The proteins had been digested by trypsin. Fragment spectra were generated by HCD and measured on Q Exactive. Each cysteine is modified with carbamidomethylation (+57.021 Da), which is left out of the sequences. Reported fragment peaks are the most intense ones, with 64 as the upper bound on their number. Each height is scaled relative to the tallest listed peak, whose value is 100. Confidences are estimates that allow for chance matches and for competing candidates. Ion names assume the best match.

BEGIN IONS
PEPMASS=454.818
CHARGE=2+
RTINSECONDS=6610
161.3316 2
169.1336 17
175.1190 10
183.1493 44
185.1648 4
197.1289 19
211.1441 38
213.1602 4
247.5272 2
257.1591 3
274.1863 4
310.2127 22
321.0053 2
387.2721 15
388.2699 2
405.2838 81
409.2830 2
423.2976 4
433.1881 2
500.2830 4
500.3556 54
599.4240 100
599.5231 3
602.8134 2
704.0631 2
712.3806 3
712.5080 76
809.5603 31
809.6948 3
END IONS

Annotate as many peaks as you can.
175.1190 is y1 +R | 274.1863 is y2 +V | 387.2721 is y3 +L | 500.3556 is y4 +L | 599.4240 is y5 +V | 712.5080 is y6 +L | 809.5603 is y7 +P | 405.2838 is y7++ | 197.1289 is b2 +VP | 310.2127 is b3 +L | 409.2830 is b4 +V | 257.1591 is y2-NH3 | 169.1336 is a2 | 183.1493 is PL-CO internal | 185.1648 is LV-CO internal | 211.1441 is PL internal | 213.1602 is LV internal | 423.2976 is PLVL internal

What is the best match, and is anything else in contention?
VPLVLLVR (99%)

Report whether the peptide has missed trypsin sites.
No missed sites.

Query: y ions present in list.
y1, y2, y3, y4, y5, y6 and y7.

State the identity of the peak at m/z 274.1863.
The ion at m/z 274.1863 is y2, corresponding to the last 2 residues (VR), charge 1+.

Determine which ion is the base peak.
Assignment for m/z 599.4240: y5, i.e. the last 5 residues (VLLVR), charge 1+.